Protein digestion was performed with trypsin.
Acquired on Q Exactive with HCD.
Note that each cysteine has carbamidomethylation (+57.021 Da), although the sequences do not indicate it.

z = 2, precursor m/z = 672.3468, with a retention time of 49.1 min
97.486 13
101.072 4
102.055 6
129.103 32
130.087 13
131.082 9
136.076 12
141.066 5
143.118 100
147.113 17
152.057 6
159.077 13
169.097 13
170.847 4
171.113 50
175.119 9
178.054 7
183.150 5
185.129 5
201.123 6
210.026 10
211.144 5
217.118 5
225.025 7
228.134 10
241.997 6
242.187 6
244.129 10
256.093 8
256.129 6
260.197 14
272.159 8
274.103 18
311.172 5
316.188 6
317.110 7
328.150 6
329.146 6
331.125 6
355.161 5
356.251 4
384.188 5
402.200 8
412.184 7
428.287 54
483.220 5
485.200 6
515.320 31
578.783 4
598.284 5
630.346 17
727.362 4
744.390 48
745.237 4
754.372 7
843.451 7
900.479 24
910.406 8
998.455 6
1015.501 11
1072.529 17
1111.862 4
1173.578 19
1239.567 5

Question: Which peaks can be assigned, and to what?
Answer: {"y1+": 147.113, "y2+": 260.197, "y4+": 428.287, "y5+": 515.320, "y6+": 630.346, "y7+": 744.390, "y8+": 843.451, "y9+": 900.479, "y10+": 1015.501, "y11+": 1072.529, "y12+": 1173.578, "b2+": 171.113, "b3+": 272.159, "y1-H2O+": 129.103, "y1-NH3+": 130.087, "y2-H2O+": 242.187, "y7-NH3+": 727.362, "y12-NH3++": 578.783, "b4-H2O+": 311.172, "b6-H2O+": 483.220, "a2+": 143.118, "int(TG-CO)": 131.082, "int(TG-H2O)": 141.066, "int(TG)": 159.077, "int(PA)": 169.097, "int(AL)": 185.129, "int(VT)": 201.123, "int(TGD-H2O)": 256.093, "int(SPA)": 256.129, "int(TGD)": 274.103, "int(NDS)": 317.110, "int(VND)": 329.146, "int(TGDG)": 331.125}

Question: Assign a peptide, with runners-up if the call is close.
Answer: AVTGDGVNDSPALK
Confidence: confident, 99%

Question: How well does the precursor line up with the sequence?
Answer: We calculate m/z 672.3437, so the error is +4.6 ppm.

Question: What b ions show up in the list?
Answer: b2 and b3.

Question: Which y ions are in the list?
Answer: y1, y2, y4, y5, y6, y7, y8, y9, y10, y11 and y12.

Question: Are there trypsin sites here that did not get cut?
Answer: Missed sites: 0.